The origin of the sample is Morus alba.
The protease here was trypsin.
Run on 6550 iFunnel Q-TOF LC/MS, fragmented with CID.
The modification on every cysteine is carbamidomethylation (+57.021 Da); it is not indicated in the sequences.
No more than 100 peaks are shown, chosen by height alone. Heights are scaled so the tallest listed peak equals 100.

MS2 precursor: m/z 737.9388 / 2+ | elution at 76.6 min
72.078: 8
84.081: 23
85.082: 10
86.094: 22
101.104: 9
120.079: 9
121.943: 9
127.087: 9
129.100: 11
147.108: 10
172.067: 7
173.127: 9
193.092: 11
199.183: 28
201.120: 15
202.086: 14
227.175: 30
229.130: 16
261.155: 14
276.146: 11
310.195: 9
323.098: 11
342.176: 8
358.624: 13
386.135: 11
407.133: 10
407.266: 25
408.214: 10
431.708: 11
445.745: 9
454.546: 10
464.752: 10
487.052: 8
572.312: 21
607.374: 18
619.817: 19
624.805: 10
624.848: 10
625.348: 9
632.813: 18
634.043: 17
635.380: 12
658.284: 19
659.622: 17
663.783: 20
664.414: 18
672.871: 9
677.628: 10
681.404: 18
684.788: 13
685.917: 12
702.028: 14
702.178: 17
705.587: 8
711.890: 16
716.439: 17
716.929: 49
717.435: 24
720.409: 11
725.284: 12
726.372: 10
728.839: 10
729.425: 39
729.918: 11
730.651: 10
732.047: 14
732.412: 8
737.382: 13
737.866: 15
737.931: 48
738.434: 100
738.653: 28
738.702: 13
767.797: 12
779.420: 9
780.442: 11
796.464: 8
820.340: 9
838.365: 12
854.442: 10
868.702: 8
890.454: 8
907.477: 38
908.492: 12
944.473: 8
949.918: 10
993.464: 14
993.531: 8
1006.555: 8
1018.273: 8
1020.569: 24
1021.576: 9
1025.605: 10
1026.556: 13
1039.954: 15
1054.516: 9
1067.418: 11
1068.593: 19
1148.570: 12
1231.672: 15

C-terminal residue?
The residue is lysine (K).

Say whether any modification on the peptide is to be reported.
Yes. Reportable: carbamylation on K4.

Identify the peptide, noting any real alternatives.
LIGK[+43.0058]LQDGTVFLK, high

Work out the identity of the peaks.
72.078 imm(V), 84.081 imm(K-NH3), 86.094 imm(L/I), 120.079 imm(F), 129.100 y1-H2O, 199.183 a2, 227.175 b2, 407.266 y3, 607.374 y5, 624.848 y11(2+), 625.348 y11(2+) 13C, 664.414 y6, 672.871 y12-NH3(2+), 681.404 y12(2+), 729.425 precursor-NH3(2+), 737.931 precursor(2+), 779.420 y7, 890.454 y8-NH3, 907.477 y8, 1020.569 y9, 1021.576 y9 13C, 1068.593 b10, 1231.672 y11-NH3

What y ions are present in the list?
y3, y5, y6, y7, y8, y9, y11 and y12.

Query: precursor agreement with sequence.
The m/z should be 737.9350 in theory, so the error is +5.1 ppm.

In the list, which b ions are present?
b2 and b10.